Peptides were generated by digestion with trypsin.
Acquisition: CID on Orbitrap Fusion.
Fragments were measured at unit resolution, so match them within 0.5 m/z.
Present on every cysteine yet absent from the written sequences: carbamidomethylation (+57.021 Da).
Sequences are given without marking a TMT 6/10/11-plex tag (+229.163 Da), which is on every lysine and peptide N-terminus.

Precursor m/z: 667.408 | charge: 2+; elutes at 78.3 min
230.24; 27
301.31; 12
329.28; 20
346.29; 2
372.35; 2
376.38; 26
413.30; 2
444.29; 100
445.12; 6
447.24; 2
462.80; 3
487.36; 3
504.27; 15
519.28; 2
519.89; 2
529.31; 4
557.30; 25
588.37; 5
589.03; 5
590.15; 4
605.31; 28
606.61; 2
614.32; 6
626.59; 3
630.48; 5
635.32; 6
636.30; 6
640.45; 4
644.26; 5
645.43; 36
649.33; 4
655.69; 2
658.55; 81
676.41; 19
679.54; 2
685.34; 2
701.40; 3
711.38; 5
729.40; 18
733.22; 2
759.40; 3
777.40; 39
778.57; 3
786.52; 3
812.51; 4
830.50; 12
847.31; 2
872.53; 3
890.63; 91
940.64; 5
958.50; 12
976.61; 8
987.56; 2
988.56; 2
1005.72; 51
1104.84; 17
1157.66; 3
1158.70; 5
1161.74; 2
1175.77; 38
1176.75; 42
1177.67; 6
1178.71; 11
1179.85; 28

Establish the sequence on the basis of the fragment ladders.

Precursor at m/z 667.408 and 2+, hence neutral mass 1332.801 Da.

Reading from the C-terminal end, the y series starts at water plus a proton (19.018):
y1 376.38: +357.36 = K(+229.16)
y2 504.27: +127.89 = Q
y3 605.31: +101.04 = T
y4 676.41: +71.10 = A
y5 777.40: +100.99 = T
y6 890.63: +113.23 = L/I
y7 1005.72: +115.09 = D
Remainder from the last y ion to MH+: 328.09 = V with the terminal +229.16

The b-ion series, read from the N-terminus, with a start of 1.007 (one proton):
b1 329.28: +328.27 = V with the terminal +229.16
b2 444.29: +115.01 = D
b3 557.30: +113.01 = L/I
b5 729.40: +172.10 = a gap, perhaps A + T, or D + G
b6 830.50: +101.10 = T
b7 958.50: +128.00 = Q
MH+ minus water minus the last b ion: 357.30 = K(+229.16)

The match is VDLTATQK (calculated mass 1332.802 Da). Note that the steps do not separate L from I.

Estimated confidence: 99%
Explained peaks: 301.31 a1; 329.28 b1; 376.38 y1; 444.29 b2; 445.12 b2+i; 487.36 y2-NH3; 504.27 y2; 529.31 a3; 557.30 b3; 588.37 y3-NH3; 605.31 y3; 640.45 b4-H2O; 658.55 prec-H2O^2; 676.41 y4; 701.40 a5; 711.38 b5-H2O; 729.40 b5; 759.40 y5-H2O; 777.40 y5; 778.57 y5+i; 812.51 b6-H2O; 830.50 b6; 872.53 y6-H2O; 890.63 y6; 940.64 b7-H2O; 958.50 b7; 987.56 y7-H2O; 1005.72 y7